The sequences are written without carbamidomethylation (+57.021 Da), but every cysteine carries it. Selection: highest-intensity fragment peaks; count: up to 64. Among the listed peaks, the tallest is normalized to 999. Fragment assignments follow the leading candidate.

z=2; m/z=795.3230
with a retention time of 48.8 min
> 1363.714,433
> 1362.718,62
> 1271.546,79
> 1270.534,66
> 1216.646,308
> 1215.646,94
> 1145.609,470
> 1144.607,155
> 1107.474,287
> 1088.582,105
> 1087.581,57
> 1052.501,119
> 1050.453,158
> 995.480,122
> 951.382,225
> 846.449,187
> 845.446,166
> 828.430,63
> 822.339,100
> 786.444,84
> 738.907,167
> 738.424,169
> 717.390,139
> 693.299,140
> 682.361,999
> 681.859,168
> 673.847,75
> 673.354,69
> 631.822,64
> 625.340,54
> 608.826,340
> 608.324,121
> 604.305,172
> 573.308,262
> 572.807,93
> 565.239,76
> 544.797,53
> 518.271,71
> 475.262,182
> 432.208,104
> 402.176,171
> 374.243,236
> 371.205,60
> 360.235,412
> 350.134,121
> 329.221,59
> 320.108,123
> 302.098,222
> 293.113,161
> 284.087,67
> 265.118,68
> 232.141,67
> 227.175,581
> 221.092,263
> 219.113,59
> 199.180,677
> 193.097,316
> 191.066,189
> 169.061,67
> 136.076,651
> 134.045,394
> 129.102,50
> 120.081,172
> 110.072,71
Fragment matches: 134.045 y1; 191.066 y2; 320.108 y3; 265.118 b2; 402.176 b3; 565.239 b4; 693.299 b5; 822.339 b6; 951.382 b7; 1050.453 b8; 1107.474 b9; 1270.534 b10; 302.098 y3-H2O; 350.134 int(GYE); 110.072 imm. H; 136.076 imm. Y; 1271.546 b10 isotope
Assignment: TYHYQEEVGYEGD
Certainty: 0.99
Other possibilities: none close
Formula: C70H92N16O27
Calculated monoisotopic mass: 1588.6318 Da
Mass error: -0.2 ppm
Share of listed intensity explained: 26%
Cleavages seen: 11 of 12
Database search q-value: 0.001
Measured neutral mass: 1588.631 Da
Peptide ends: one end was not made by the enzyme
Residues whose order the peaks leave open: T1-Y2

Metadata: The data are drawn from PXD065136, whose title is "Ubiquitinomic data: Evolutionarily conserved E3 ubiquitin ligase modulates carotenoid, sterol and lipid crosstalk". Sample organism: Phaffia rhodozyma. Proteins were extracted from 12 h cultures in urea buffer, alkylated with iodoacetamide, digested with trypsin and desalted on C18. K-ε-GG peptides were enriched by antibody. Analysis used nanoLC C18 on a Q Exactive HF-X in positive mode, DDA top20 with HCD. Protease for the digest: trypsin. How were the spectra acquired? On Q Exactive HF-X, using HCD.